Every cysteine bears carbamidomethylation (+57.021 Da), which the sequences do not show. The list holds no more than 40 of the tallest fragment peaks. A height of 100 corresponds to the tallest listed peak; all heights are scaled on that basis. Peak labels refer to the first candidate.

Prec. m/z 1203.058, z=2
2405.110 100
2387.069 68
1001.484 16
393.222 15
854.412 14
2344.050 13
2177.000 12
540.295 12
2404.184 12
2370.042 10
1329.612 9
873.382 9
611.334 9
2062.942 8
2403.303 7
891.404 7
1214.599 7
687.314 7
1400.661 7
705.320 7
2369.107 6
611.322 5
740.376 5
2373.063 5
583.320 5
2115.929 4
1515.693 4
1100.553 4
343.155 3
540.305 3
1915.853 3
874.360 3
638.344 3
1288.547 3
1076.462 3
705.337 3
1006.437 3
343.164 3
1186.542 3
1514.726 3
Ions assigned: y_3 +FAR at 393.222; y_4 +F at 540.295; y_5 +A at 611.334; y_6 +E at 740.376; y_7 +N at 854.412; y_8 +F at 1001.484; y_9 +V at 1100.553; y_10 +N at 1214.599; y_11 +D at 1329.612; y_12 +A at 1400.661; y_13 +N at 1514.726; y_16 +NTW at 1915.853; y_17 +F at 2062.942; y_18 +N at 2177.000; b_3 +DLN at 343.164; b_6 +FNT at 705.320; b_7 +W at 891.404; b_9 +NA at 1076.462; b_6-H2O at 687.314; b_7-H2O at 873.382; b_7-NH3 at 874.360; b_11-NH3 at 1288.547; precursor at 2405.110
Top candidate: DLNFNTWNADNVFNEAFFAR (confidence 99%)
Chemical formula: C110H149N29O33; Matched intensity: 63%; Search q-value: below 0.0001; Order taken from the database: D1-L2, N5-T6, F18-R20

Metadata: Derived from Chryseobacterium nematophagum. The sample: material: culture supernatant (secreted proteins); time: overnight culture; extract: TCA precipitation. The digesting enzyme was trypsin. Spectrometer: timsTOF HT.